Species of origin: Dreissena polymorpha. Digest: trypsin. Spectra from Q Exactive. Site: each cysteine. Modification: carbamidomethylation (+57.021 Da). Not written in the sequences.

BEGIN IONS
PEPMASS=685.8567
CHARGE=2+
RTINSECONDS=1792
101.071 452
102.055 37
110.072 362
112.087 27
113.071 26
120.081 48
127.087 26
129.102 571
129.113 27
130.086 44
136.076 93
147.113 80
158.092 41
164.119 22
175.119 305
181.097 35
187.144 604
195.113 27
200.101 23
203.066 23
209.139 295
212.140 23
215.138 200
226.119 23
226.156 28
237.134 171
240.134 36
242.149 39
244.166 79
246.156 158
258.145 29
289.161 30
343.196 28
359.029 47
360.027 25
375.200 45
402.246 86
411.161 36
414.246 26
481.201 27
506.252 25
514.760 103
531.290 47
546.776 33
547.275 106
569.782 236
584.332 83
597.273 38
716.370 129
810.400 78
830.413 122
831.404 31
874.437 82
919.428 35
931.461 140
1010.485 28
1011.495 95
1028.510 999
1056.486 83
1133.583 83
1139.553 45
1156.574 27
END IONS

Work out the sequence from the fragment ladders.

The uncharged mass of the precursor at m/z 685.8567 (2+) is 1369.699 Da.

The y series goes from the C-terminus, and its starting value is water plus a proton (19.018):
y1 175.119: +156.101 = R
y2 289.161: +114.042 = N
y3 402.246: +113.085 = L/I
y4 531.290: +129.044 = E
y6 716.370: +185.080 = a gap that fits A + N, or G + Q (order open)
y7 830.413: +114.043 = N
y8 931.461: +101.048 = T
y9 1028.510: +97.049 = P
y10 1156.574: +128.064 = Q
Last y ion to MH+: 214.13 = a gap that fits L/I + T (order open)

Here is the b series, read from the N-terminus and starting from a proton (1.007):
b2 215.138: +214.131 = a gap that fits L/I + T (order open)
b3 343.196: +128.058 = Q

The steps fix <214.131>QPTN<185.080>ELNR, where a mass stands for residues that they leave open. L = Leu or Ile.

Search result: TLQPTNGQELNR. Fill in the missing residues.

- TL: calculated 214.132, observed 214.131
- GQ: calculated 185.080, observed 185.080
Its calculated mass is 1369.695 Da, and the precursor gives 1369.699.

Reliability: firm
Peak labels: 101.071 = imm(Q) | 102.055 = imm(E) | 112.087 = imm(R-NH3) | 129.113 = imm(R) | 158.092 = y1-NH3 | 175.119 = y1 | 187.144 = a2 | 215.138 = b2 | 226.119 = QP internal | 242.149 = LQ internal | 289.161 = y2 | 343.196 = b3 | 402.246 = y3 | 506.252 = y9-NH3^2 | 514.760 = y9^2 | 531.290 = y4 | 569.782 = y10-H2O^2 | 716.370 = y6 | 830.413 = y7 | 931.461 = y8 | 1011.495 = y9-NH3 | 1028.510 = y9 | 1139.553 = y10-NH3 | 1156.574 = y10